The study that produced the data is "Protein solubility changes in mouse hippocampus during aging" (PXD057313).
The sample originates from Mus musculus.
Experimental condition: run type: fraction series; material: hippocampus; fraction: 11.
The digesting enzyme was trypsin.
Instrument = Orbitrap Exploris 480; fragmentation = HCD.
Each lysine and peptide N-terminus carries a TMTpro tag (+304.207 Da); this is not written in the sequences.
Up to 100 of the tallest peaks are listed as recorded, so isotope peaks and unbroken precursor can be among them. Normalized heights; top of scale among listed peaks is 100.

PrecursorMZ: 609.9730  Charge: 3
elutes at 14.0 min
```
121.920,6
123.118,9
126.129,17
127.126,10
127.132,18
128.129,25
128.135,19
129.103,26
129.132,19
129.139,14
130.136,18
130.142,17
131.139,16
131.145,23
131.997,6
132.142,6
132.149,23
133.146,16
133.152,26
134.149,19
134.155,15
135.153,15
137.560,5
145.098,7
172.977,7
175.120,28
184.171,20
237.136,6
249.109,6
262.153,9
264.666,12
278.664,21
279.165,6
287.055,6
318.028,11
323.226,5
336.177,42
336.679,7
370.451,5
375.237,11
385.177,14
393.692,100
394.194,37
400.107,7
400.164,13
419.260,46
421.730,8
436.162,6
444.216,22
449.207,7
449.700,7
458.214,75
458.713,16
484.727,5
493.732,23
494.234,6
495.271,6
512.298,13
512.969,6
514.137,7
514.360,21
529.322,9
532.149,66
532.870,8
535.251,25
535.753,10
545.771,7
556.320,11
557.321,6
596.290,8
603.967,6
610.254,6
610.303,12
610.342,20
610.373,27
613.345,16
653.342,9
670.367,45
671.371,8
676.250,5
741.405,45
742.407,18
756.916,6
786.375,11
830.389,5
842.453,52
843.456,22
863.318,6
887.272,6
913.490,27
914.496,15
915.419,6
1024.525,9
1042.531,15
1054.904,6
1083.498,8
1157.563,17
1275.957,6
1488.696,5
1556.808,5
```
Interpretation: NHDDEATAGTHLSR
Probability correct: 99%
Molecular formula: C68[13C]7H119N23[15N]2O28
Mass error: +7.6 ppm
Intensity explained: 73%
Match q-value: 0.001
Measured neutral mass: 1826.897 Da
Matched peaks: 393.692 -> b4^2 | 458.214 -> b5^2 | 842.453 -> y8 | 419.260 -> b1 | 670.367 -> y6 | 741.405 -> y7 | 336.177 -> b3^2 | 394.194 -> b4^2+i | 175.120 -> y1 | 913.490 -> y9 | 133.152 -> reporter | 535.251 -> b7-H2O^2 | 128.129 -> reporter | 131.145 -> reporter | 493.732 -> b6^2 | 132.149 -> reporter | 843.456 -> y8+i | 278.664 -> b2^2 | 129.132 -> reporter | 128.135 -> reporter | 134.149 -> reporter | 127.132 -> reporter | 130.136 -> reporter | 742.407 -> y7+i | 1157.563 -> y11 | 126.129 -> reporter | 130.142 -> reporter | 131.139 -> reporter | 133.146 -> reporter | 458.713 -> b5^2+i | 613.345 -> y5 | 914.496 -> y9+i | 134.155 -> reporter | 1042.531 -> y10 | 135.153 -> reporter | 385.177 -> b4-NH3^2 | 129.139 -> reporter | 512.298 -> y4 | 556.320 -> b2 | 375.237 -> y3 | 786.375 -> b4 | 535.753 -> b7-H2O^2+i | 127.126 -> reporter | 262.153 -> y2 | 653.342 -> b3-H2O | 1024.525 -> y10-H2O | 671.371 -> y6+i | 421.730 -> y8^2 | 336.679 -> b3^2+i | 449.700 -> b5-NH3^2 | 449.207 -> b5-H2O^2 | 132.142 -> reporter | 279.165 -> b2^2+i | 603.967 -> p-H2O^3 | 495.271 -> y4-NH3 | 494.234 -> b6^2+i | 915.419 -> b5 | 557.321 -> b2+i | 484.727 -> b6-H2O^2